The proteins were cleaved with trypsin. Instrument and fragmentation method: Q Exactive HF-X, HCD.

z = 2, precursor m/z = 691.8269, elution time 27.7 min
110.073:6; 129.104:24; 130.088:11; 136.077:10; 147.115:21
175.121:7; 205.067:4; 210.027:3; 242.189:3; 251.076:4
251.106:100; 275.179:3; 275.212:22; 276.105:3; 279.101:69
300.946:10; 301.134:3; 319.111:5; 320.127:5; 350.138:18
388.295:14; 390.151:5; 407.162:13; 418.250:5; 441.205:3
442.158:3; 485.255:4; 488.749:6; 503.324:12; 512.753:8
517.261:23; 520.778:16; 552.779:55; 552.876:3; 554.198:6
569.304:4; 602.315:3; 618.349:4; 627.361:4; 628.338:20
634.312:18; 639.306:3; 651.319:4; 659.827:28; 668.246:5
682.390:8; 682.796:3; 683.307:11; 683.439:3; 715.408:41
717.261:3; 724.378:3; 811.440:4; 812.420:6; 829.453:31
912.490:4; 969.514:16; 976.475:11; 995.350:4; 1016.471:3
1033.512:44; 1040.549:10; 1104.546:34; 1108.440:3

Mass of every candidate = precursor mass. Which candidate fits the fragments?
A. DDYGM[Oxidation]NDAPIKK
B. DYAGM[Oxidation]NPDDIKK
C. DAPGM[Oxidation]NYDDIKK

B, peptide DYAGM[Oxidation]NPDDIKK.

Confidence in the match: confident
Fragment assignments: 129.104 [y1-H2O], 130.088 [y1-NH3], 136.077 [Y immonium], 147.115 [y1], 205.067 [internal GM[Oxidation]], 242.189 [internal IK], 251.106 [a2], 275.212 [y2], 276.105 [internal AGM[Oxidation]], 279.101 [b2], 319.111 [internal GM[Oxidation]N], 350.138 [b3], 388.295 [y3], 390.151 [internal AGM[Oxidation]N], 407.162 [b4], 441.205 [internal PDDI], 488.749 [y8 2+], 503.324 [y4], 517.261 [y9 2+], 520.778 [y10-CH4SO 2+], 552.779 [y10 2+], 554.198 [b5], 569.304 [internal PDDIK], 602.315 [y11-CH4SO 2+], 618.349 [y5], 634.312 [y11 2+], 659.827 [parent-CH4SO 2+], 668.246 [b6], 683.307 [parent-NH3 2+], 715.408 [y6], 811.440 [y7-H2O], 812.420 [y7-NH3], 829.453 [y7], 912.490 [y8-CH4SO], 969.514 [y9-CH4SO], 995.350 [b9], 1033.512 [y9], 1040.549 [y10-CH4SO], 1104.546 [y10], 1108.440 [b10]